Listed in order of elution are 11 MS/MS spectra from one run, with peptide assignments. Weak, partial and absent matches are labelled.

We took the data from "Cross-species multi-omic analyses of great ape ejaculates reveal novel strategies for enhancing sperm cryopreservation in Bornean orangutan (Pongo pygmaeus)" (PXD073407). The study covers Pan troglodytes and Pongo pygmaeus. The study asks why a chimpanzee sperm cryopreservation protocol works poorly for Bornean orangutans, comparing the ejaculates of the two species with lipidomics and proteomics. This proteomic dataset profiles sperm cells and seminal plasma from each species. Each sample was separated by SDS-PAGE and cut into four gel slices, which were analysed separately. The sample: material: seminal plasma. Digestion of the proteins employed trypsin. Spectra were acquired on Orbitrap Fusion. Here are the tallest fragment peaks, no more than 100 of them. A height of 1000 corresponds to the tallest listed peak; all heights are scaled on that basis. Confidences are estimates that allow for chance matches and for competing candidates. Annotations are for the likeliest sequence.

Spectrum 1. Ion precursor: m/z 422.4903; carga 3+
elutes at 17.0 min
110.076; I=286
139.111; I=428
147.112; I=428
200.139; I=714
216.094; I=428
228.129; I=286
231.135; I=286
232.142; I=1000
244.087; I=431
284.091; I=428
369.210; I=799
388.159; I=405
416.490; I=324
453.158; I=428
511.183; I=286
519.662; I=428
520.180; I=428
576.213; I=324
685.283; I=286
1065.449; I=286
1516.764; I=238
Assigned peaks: no assignments
Interpretation: unidentified
Measured neutral mass: 1264.449 Da

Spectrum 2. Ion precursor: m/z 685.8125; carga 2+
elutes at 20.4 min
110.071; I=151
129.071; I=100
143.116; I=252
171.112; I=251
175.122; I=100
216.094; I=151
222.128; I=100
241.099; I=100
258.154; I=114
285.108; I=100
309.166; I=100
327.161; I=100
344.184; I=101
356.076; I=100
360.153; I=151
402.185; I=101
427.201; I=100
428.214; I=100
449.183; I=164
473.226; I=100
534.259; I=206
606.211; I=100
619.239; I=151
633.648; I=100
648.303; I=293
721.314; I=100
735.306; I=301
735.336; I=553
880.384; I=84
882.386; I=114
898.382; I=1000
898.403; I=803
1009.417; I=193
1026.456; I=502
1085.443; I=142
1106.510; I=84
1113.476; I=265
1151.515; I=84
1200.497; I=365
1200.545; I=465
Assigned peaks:
y1	175.122
y4	534.259
y5	648.303
y6	735.336
y7	898.382
y8	1026.456
y9	1113.476
y10	1200.497
b2	171.112
b5	473.226
y7-H2O	880.384
y8-NH3	1009.417
b4-H2O	327.161
a2	143.116
Interpretation: GISSQYSNTEER
Certainty: 99%
Matched intensity: 50%; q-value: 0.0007; Measured neutral mass: 1369.610 Da

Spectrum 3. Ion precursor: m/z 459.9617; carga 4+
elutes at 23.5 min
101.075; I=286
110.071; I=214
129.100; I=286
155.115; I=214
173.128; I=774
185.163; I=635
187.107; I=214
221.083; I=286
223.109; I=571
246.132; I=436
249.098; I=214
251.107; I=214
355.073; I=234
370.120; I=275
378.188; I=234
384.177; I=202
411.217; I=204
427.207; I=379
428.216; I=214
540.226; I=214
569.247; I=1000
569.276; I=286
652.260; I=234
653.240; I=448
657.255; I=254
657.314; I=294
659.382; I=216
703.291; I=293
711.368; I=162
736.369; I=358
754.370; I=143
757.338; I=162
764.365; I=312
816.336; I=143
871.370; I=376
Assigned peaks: no assignments
Interpretation: unknown
Measured neutral mass: 1835.818 Da

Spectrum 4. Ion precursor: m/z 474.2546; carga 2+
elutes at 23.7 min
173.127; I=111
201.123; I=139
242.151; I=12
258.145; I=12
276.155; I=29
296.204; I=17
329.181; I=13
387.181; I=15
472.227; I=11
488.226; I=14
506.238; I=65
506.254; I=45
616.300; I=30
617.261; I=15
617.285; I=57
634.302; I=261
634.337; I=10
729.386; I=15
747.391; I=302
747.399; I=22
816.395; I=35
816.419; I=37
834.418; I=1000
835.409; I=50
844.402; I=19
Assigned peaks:
y2	276.155
y5	634.302
y6	747.391
y7	834.418
b2	201.123
y2-H2O	258.145
a2	173.127
internal IQ	242.151
internal SIQ	329.181
Interpretation: ISIQTEEK
Certainty: 99%
Matched intensity: 80%; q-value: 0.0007; Measured neutral mass: 946.495 Da

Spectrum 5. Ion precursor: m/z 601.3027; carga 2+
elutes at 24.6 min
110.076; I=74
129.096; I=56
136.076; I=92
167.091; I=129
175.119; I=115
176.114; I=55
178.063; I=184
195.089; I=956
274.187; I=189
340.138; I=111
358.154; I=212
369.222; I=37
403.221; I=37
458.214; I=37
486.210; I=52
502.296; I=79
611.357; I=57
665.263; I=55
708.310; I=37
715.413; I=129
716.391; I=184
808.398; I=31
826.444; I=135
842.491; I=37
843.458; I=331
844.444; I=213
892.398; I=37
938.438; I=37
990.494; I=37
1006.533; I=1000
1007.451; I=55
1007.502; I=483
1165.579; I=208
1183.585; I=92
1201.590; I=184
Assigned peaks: no assignments
Interpretation: unknown
Measured neutral mass: 1200.591 Da

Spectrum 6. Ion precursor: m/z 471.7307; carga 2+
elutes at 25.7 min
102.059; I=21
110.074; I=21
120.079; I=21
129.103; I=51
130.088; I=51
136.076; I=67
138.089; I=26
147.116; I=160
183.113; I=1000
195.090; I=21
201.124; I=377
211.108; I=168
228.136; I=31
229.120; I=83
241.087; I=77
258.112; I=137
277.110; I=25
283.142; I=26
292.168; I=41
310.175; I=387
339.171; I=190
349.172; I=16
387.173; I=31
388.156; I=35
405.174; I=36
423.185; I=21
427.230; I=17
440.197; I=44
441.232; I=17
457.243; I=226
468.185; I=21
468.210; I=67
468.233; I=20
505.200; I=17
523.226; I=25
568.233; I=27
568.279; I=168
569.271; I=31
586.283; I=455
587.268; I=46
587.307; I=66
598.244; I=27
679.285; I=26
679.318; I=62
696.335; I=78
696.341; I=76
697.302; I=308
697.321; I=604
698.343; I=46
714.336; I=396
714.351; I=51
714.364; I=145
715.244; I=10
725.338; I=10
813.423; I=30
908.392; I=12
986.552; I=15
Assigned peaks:
y2	310.175
y3	457.243
y4	586.283
y5	714.351
y6	813.423
b2	229.120
y1-H2O	129.103
y1-NH3	130.088
y2-H2O	292.168
y4-H2O	568.279
y4-NH3	569.271
y5-H2O	696.335
y5-NH3	697.321
b2-H2O	211.108
b3-H2O	339.171
b4-H2O	468.210
a2	201.124
internal VQ	228.136
immonium F	120.079
immonium Y	136.076
Interpretation: EVQEFYK
Certainty: 95%
Matched intensity: 51%; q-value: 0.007; Measured neutral mass: 941.447 Da

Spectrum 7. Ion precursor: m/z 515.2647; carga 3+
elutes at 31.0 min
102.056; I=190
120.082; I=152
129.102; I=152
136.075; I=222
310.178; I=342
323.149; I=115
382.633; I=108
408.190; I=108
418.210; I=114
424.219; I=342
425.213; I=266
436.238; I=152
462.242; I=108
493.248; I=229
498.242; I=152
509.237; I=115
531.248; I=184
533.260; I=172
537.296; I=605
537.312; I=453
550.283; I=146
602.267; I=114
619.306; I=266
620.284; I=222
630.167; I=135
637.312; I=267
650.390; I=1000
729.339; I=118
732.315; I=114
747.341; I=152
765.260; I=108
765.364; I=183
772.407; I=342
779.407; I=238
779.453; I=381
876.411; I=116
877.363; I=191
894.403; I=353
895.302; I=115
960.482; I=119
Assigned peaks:
y2	310.178
y3	424.219
y4	537.296
y5	650.390
b8	894.403
y1-H2O	129.102
b6-H2O	620.284
b8-H2O	876.411
b8-NH3	877.363
immonium Y	136.075
Interpretation: QHLDGSQQLLNYK
Certainty: 90%
Matched intensity: 40%; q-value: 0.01; Protein: Semenogelin-2 (SEMG2, Q5U7N4); Measured neutral mass: 1542.772 Da

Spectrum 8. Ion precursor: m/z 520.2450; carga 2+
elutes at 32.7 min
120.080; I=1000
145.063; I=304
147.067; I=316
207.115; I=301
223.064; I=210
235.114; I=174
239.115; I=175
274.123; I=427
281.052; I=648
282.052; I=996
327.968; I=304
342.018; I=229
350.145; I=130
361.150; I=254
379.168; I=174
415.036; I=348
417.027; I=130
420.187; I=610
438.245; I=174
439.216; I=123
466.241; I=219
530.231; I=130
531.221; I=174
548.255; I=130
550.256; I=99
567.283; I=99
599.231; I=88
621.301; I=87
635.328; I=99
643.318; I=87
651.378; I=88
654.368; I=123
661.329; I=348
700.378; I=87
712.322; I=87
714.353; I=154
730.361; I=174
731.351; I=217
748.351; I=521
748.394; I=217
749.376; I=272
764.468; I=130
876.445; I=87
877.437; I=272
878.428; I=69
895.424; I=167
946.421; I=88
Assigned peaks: no assignments
Interpretation: unassigned
Measured neutral mass: 1038.475 Da

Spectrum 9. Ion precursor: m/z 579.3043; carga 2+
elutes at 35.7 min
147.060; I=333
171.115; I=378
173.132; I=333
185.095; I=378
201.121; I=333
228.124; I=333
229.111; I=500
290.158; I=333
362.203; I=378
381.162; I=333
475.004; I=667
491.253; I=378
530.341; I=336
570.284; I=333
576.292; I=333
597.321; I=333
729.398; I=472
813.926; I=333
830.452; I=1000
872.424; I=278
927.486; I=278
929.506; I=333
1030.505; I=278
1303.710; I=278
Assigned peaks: no assignments
Interpretation: unknown
Measured neutral mass: 1156.594 Da

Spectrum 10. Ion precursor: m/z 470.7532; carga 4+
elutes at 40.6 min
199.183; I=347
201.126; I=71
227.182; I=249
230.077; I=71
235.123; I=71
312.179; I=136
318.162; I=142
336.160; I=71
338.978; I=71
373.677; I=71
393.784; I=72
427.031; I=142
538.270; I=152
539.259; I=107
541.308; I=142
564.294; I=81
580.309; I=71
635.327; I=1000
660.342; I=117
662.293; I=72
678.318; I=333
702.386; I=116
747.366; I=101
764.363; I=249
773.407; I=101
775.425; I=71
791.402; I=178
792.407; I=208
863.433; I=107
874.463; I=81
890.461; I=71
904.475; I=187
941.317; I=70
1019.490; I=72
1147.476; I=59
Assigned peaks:
y2	312.179
y4	538.270
y5	635.327
y5^2	318.162
y6	764.363
y7	863.433
b8	904.475
y6-H2O^2	373.677
a2	199.183
internal ND	230.077
internal PHTIND	678.318
Interpretation: LIPHTINDLVEPPEHR
Certainty: 90%
Matched intensity: 53%; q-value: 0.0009; Protein: Inactive ribonuclease-like protein 9 (RNASE9, Q7YRH4); Measured neutral mass: 1878.984 Da

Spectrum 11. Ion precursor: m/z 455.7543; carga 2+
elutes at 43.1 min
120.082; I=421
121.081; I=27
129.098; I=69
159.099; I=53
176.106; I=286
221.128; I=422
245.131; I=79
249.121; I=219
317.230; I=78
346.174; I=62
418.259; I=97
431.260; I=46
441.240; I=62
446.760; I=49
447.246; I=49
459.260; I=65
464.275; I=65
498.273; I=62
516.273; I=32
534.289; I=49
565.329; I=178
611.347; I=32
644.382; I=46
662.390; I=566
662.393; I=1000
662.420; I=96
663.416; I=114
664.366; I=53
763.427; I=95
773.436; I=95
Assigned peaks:
y4	418.259
y5	565.329
y6	662.390
y7	763.427
b2	249.121
b3	346.174
y6-H2O	644.382
a2	221.128
parent-NH3^2	447.246
immonium F	120.082
Interpretation: FTPFTLGK
Certainty: 98%
Matched intensity: 47%; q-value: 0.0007; Protein: Ephrin-A1 (EFNA1, H2Q067); Measured neutral mass: 909.494 Da